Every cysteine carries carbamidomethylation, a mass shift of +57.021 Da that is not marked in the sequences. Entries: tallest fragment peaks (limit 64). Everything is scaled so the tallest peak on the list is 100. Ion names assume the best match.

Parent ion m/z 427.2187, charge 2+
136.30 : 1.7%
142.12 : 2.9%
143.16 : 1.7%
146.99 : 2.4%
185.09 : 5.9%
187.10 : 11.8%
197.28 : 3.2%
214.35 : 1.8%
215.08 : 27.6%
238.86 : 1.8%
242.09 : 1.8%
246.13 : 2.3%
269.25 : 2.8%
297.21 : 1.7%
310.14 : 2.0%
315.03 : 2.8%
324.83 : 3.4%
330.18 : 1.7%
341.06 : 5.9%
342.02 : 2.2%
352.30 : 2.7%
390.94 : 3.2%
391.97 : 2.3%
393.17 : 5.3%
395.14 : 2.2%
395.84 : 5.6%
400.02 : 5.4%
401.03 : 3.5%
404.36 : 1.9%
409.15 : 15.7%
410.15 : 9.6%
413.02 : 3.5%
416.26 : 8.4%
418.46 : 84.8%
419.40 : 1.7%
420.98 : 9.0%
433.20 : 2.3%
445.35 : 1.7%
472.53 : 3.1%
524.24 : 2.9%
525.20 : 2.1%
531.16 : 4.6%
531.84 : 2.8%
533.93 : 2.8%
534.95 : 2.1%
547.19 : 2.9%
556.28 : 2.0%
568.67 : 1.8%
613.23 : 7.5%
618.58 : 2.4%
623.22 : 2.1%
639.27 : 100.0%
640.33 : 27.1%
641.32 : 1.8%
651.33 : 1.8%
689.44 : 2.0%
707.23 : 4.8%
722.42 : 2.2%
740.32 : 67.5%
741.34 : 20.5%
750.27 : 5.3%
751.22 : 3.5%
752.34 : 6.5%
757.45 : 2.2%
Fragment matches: 146.99 is y1; 187.10 is a2; 215.08 is b2; 246.13 is y2; 409.15 is y3; 418.46 is p-H2O(2+); 524.24 is y4; 639.27 is y5; 640.33 is y5 isotope; 707.23 is b6; 740.32 is y6; 741.34 is y6 isotope
Interpretation: ITDDYVK
Conf.: confident, 98%
Next best: none
Modified residues: none; Error: -0.1 ppm; Share of listed intensity explained: 68%; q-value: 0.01; Protein match: Ribosome-recycling factor, chloroplastic (KP509_25G011000, A0A8T2RQG5); Residues: 246-252; Measured neutral mass: 852.423 Da; Order not fixed by the main ion series: none

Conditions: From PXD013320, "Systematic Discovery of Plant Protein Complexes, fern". This one is from Ceratopteris richardii. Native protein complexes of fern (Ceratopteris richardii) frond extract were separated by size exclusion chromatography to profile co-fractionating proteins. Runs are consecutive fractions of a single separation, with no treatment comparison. Experimental condition: run type: fraction series; material: frond extract; extract: native extract, size exclusion chromatography. Digest: trypsin. MS instrument: Orbitrap Fusion. Low-resolution MS/MS; allow 0.5 m/z on fragment masses.